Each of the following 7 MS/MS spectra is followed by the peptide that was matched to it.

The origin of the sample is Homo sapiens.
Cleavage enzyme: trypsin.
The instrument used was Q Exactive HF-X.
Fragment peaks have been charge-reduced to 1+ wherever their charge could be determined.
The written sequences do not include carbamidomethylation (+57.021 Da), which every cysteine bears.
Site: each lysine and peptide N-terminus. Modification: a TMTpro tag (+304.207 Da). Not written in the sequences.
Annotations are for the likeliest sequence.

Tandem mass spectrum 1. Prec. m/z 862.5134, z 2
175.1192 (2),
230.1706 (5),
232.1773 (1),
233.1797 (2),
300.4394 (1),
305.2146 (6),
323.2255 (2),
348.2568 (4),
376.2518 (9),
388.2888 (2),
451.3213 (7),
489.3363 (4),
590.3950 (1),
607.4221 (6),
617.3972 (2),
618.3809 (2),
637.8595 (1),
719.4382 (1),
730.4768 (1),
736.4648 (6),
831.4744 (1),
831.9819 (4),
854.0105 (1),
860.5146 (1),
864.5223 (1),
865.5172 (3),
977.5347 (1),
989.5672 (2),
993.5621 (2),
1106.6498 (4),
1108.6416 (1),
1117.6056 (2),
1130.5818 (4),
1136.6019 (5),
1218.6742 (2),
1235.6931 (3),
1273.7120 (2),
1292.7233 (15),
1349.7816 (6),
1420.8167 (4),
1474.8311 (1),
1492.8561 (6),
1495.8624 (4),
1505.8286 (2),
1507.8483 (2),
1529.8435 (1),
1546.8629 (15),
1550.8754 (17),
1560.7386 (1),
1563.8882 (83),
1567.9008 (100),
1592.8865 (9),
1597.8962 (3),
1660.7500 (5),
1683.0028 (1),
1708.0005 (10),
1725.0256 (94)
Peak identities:
| m/z | ion |
|---|---|
| 451.3213 | y1 |
| 607.4221 | y2 |
| 736.4648 | y3 |
| 864.5223 | y4 |
| 993.5621 | y5 |
| 1106.6498 | y6 |
| 1235.6931 | y7 |
| 376.2518 | b1 |
| 489.3363 | b2 |
| 618.3809 | b3 |
| 1117.6056 | b7 |
| 1273.7120 | b8 |
| 719.4382 | y3-NH3 |
| 1218.6742 | y7-NH3 |
| 348.2568 | a1 |
| 305.2146 | tag ion |
Proposed sequence: ALELEQERK
Conf.: 90%
Molecular formula: C63[13C]14H132N16[15N]4O23 | Bond coverage: 8 of 8 | Order taken from the database: none

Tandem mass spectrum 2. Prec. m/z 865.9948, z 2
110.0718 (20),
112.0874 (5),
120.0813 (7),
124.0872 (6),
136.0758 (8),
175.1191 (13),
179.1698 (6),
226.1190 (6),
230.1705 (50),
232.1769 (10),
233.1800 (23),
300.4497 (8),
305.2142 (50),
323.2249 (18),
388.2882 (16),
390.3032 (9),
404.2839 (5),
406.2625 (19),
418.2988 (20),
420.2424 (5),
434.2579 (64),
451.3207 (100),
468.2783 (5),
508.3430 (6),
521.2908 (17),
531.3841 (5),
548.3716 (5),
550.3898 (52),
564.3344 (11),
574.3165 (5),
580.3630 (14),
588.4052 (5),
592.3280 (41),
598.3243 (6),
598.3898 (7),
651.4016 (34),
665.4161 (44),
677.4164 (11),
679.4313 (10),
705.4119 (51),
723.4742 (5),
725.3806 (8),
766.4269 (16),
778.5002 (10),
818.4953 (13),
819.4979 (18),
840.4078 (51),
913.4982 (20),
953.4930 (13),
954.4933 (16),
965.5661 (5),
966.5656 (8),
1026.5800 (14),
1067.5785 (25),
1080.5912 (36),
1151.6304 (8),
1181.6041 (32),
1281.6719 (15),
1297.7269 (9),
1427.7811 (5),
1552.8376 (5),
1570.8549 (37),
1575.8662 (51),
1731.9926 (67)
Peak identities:
| m/z | ion |
|---|---|
| 451.3207 | y1 |
| 580.3630 | y2 |
| 651.4016 | y3 |
| 766.4269 | y4 |
| 913.4982 | y5 |
| 1026.5800 | y6 |
| 1297.7269 | y9 |
| 434.2579 | b1 |
| 521.2908 | b2 |
| 592.3280 | b3 |
| 705.4119 | b4 |
| 818.4953 | b5 |
| 965.5661 | b6 |
| 1080.5912 | b7 |
| 1151.6304 | b8 |
| 574.3165 | b3-H2O |
| 406.2625 | a1 |
| 564.3344 | a3 |
| 677.4164 | a4 |
| 120.0813 | imm F |
| 305.2142 | tag ion |
Proposed sequence: ESALLFDAEK
Conf.: 99%
Molecular formula: C66[13C]14H129N13[15N]4O24 | Bond coverage: 9 of 9 | Order taken from the database: none

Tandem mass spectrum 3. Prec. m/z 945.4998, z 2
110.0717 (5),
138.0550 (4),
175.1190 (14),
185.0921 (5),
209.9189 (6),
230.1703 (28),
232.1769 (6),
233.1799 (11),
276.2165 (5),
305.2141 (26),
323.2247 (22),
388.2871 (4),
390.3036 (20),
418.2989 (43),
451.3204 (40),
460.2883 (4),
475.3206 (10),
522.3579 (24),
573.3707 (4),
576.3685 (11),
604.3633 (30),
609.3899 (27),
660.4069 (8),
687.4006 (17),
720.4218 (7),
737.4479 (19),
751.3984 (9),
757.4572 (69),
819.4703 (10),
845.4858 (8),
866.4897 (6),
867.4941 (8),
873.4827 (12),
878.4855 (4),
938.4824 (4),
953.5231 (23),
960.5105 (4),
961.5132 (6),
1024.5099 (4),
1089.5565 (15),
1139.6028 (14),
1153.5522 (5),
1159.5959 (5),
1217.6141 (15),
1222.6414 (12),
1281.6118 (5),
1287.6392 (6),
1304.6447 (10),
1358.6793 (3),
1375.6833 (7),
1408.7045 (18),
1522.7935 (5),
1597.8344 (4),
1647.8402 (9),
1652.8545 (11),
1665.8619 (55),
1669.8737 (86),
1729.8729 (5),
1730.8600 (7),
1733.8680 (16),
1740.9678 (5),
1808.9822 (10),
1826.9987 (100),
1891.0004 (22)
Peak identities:
| m/z | ion |
|---|---|
| 451.3204 | y1 |
| 522.3579 | y2 |
| 609.3899 | y3 |
| 737.4479 | y4 |
| 866.4897 | y5 |
| 953.5231 | y6 |
| 1139.6028 | y7 |
| 418.2989 | b1 |
| 475.3206 | b2 |
| 604.3633 | b3 |
| 751.3984 | b4 |
| 1024.5099 | b6 |
| 1153.5522 | b7 |
| 1281.6118 | b8 |
| 720.4218 | y4-NH3 |
| 1222.6414 | y8-CH4SO |
| 1408.7045 | y10-CH4SO |
| 687.4006 | b4-CH4SO |
| 873.4827 | b5-CH4SO |
| 960.5105 | b6-CH4SO |
| 1089.5565 | b7-CH4SO |
| 1217.6141 | b8-CH4SO |
| 1304.6447 | b9-CH4SO |
| 1375.6833 | b10-CH4SO |
| 390.3036 | a1 |
| 576.3685 | a3 |
| 305.2141 | tag ion |
Proposed sequence: LGEM[Oxidation]WSEQSAK
Conf.: 99%
Molecular formula: C70[13C]14H134N16[15N]4O26S | Bond coverage: 10 of 10 | Order taken from the database: none

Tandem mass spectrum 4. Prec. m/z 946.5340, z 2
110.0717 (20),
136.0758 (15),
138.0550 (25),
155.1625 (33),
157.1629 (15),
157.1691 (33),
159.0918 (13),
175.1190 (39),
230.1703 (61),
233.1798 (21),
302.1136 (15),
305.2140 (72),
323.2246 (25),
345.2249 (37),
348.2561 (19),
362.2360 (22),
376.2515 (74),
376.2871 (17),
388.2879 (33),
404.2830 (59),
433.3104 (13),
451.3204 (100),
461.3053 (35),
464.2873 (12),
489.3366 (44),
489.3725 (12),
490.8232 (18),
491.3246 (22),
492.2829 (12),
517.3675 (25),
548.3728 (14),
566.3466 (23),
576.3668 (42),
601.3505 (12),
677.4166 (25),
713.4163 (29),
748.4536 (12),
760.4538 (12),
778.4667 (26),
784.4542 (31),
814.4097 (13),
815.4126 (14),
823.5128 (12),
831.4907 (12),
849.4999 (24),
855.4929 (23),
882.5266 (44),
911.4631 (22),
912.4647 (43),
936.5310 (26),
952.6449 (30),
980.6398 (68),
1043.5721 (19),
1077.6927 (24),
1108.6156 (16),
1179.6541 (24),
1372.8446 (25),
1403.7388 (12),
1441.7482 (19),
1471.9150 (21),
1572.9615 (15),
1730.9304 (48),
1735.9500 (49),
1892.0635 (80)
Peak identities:
| m/z | ion |
|---|---|
| 451.3204 | y1 |
| 566.3466 | y2 |
| 713.4163 | y3 |
| 784.4542 | y4 |
| 855.4929 | y5 |
| 1043.5721 | y7 |
| 1403.7388 | y11 |
| 376.2515 | b1 |
| 489.3366 | b2 |
| 576.3668 | b3 |
| 677.4166 | b4 |
| 778.4667 | b5 |
| 849.4999 | b6 |
| 936.5310 | b7 |
| 1108.6156 | b9 |
| 1179.6541 | b10 |
| 1441.7482 | b12 |
| 433.3104 | y1-H2O |
| 760.4538 | b5-H2O |
| 831.4907 | b6-H2O |
| 348.2561 | a1 |
| 548.3728 | a3 |
| 1892.0635 | precursor |
| 305.2140 | tag ion |
Proposed sequence: ALSTTASTAAFDK
Conf.: 99%
Molecular formula: C71[13C]14H140N16[15N]4O27 | Bond coverage: 12 of 12 | Order taken from the database: none

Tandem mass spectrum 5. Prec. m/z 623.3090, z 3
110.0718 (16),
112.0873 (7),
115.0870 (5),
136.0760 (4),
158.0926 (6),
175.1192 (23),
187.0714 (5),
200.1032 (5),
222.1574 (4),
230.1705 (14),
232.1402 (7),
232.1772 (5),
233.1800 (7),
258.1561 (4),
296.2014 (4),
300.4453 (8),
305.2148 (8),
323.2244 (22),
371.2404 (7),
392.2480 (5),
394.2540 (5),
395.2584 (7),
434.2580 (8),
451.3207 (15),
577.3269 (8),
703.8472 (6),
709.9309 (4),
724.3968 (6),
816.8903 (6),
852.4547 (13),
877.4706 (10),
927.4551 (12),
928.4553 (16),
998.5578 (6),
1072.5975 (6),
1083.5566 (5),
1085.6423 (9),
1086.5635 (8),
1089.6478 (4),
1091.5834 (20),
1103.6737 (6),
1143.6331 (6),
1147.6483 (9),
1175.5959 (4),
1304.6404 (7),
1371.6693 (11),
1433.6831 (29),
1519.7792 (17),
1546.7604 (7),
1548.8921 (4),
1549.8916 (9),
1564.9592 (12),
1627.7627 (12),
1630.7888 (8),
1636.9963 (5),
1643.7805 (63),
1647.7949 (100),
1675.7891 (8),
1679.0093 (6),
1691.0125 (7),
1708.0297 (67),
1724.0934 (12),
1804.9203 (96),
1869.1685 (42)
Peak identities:
| m/z | ion |
|---|---|
| 175.1192 | y1 |
| 434.2580 | b1 |
| 877.4706 | b5 |
| 1175.5959 | b8 |
| 1304.6404 | b9 |
| 1433.6831 | b10 |
| 1546.7604 | b11 |
| 158.0926 | y1-NH3 |
| 258.1561 | y2-CH4SO |
| 371.2404 | y3-CH4SO |
| 927.4551 | y8-CH4SO |
| 1083.5566 | y9-CH4SO |
| 1675.7891 | b12-H2O |
| 112.0873 | imm R-NH3 |
| 305.2148 | tag ion |
Proposed sequence: ETGERPSNEEIM[Oxidation]R
Conf.: 90%
Molecular formula: C69[13C]7H127N21[15N]2O29S | Bond coverage: 7 of 12 | Order taken from the database: T2-R5, P6-N8

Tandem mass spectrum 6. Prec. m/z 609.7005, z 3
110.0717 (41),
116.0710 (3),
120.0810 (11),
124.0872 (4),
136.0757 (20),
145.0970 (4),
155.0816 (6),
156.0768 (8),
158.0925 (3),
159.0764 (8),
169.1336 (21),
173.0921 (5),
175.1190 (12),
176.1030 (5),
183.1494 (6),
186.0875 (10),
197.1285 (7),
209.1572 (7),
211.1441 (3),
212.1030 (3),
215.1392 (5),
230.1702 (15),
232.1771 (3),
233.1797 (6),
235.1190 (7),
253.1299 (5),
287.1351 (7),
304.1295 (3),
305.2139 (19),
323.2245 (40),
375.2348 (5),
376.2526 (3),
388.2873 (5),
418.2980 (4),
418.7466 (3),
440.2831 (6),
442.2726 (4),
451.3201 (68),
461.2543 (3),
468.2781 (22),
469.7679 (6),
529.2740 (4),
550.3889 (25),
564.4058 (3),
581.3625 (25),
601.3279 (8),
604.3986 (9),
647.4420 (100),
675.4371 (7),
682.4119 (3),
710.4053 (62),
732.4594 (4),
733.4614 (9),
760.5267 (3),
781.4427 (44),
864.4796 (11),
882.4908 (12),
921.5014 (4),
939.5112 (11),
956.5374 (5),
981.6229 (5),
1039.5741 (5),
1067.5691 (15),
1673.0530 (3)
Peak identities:
| m/z | ion |
|---|---|
| 451.3201 | y1 |
| 550.3889 | y2 |
| 647.4420 | y3 |
| 760.5267 | y4 |
| 468.2781 | b1 |
| 581.3625 | b2 |
| 710.4053 | b3 |
| 781.4427 | b4 |
| 882.4908 | b5 |
| 939.5112 | b6 |
| 1067.5691 | b7 |
| 864.4796 | b5-H2O |
| 921.5014 | b6-H2O |
| 440.2831 | a1 |
| 682.4119 | a3 |
| 1039.5741 | a7 |
| 145.0970 | internal AT-CO |
| 155.0816 | internal AT-H2O |
| 158.0925 | internal GQ-CO |
| 159.0764 | internal TG |
| 169.1336 | internal PV-CO |
| 173.0921 | internal AT |
| 183.1494 | internal LP-CO |
| 186.0875 | internal GQ |
| 197.1285 | internal PV |
| 211.1441 | internal LP |
| 287.1351 | internal TGQ |
| 136.0757 | imm Y |
| 305.2139 | tag ion |
Proposed sequence: YLEATGQLPVK
Conf.: 99%
Molecular formula: C72[13C]14H141N15[15N]4O23 | Bond coverage: 10 of 10 | Order taken from the database: none

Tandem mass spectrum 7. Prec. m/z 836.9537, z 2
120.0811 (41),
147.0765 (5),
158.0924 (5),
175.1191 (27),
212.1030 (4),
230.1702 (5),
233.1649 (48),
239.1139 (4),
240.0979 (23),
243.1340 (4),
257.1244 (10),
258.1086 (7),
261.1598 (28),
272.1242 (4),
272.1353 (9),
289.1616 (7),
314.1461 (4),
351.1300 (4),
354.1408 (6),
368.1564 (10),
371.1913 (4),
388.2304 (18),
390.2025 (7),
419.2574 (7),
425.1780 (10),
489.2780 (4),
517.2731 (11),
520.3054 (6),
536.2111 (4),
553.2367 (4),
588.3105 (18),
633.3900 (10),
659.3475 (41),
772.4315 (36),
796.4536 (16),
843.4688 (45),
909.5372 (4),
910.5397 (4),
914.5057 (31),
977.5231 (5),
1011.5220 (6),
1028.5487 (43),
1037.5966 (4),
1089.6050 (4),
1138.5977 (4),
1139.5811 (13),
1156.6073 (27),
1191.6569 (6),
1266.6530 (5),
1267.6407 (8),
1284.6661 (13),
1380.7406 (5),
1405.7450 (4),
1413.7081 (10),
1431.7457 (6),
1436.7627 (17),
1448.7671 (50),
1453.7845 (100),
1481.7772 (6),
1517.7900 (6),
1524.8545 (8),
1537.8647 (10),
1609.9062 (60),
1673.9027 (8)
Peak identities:
| m/z | ion |
|---|---|
| 175.1191 | y1 |
| 489.2780 | y4 |
| 419.2574 | b1 |
| 520.3054 | b2 |
| 633.3900 | b3 |
| 796.4536 | b4 |
| 909.5372 | b5 |
| 1037.5966 | b6 |
| 158.0924 | y1-NH3 |
| 1089.6050 | y9-CH4SO |
| 1481.7772 | b10-NH3 |
| 910.5397 | b5 isotope |
Proposed sequence: NTLYLQM[Oxidation]NSLR
Conf.: 90%
Molecular formula: C66[13C]7H122N18[15N]2O22S | Bond coverage: 8 of 10 | Order taken from the database: N8-L10